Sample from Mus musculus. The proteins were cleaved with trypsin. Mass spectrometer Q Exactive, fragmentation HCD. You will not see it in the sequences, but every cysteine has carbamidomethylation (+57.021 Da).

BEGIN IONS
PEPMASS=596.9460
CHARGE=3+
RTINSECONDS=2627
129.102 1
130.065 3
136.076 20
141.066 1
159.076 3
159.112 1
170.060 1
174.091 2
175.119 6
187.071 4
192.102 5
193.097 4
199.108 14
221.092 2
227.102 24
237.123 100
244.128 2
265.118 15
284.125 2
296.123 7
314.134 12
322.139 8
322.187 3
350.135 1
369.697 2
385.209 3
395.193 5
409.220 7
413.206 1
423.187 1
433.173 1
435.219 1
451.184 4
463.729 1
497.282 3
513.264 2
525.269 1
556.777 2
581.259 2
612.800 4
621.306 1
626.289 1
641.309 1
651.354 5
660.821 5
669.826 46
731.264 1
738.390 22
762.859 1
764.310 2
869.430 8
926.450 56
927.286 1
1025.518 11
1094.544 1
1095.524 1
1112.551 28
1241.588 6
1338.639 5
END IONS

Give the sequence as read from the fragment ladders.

The precursor is at m/z 596.9460, its charge is 3+, and its neutral mass is 1787.816 Da.

Beginning at water plus a proton (19.018), read the y ions from the C-terminus:
y1 175.119: +156.101 = R
y2 322.187: +147.068 = F
y3 409.220: +87.033 = S
y(n) 651.354: +242.134 = a gap that may be E + L/I, or K + N (this step gives no order)
y(n) 738.390: +87.036 = S
y(n) 869.430: +131.040 = M
y(n) 926.450: +57.020 = G
y(n) 1025.518: +99.068 = V
y(n) 1112.551: +87.033 = S
y(n) 1241.588: +129.037 = E
y(n) 1338.639: +97.051 = P
End of the y ladder to MH+: 450.18 = an unread stretch

b ladder from the N-terminus, baseline proton = 1.007:
b2 265.118: +264.111 = a gap that may be T + Y (this step gives no order)
b3 322.139: +57.021 = G
b4 451.184: +129.045 = E
b(n) 764.310: +313.126 = an unread stretch

Putting the steps together: [gap 264.111]GEPESVGMS[gap 242.134]SFR. This is not a full sequence.

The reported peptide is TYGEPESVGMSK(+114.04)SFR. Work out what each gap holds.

264.111 = TY (calculated 264.111)
242.134 = K(+114.04) (calculated 242.138)
Total: 1787.815 Da calculated, 1787.816 Da from the precursor.

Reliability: firm
Annotation: y1 (175.119); y2 (322.187); y3 (409.220); y4 (651.354); y5 (738.390); y5(2+) (369.697); y6 (869.430); y6(2+) (435.219); y7 (926.450); y7(2+) (463.729); y8 (1025.518); y8(2+) (513.264); y9 (1112.551); y9(2+) (556.777); y10 (1241.588); y10(2+) (621.306); y11 (1338.639); y11(2+) (669.826); y13(2+) (762.859); b2 (265.118); b3 (322.139); b4 (451.184); b7 (764.310); y9-18 (1094.544); y9-17 (1095.524); y11-18(2+) (660.821); b4-18 (433.173); a2 (237.123); a4 (423.187); internal GE-28 (159.076); internal GE (187.071); internal YG-28 (193.097); internal EP-28 (199.108); internal YG (221.092); internal EP (227.102); internal SVG (244.128); internal GEP (284.125); internal PES-18 (296.123); internal PES (314.134); internal YGE (350.135); internal PESV (413.206); imm. Y (136.076)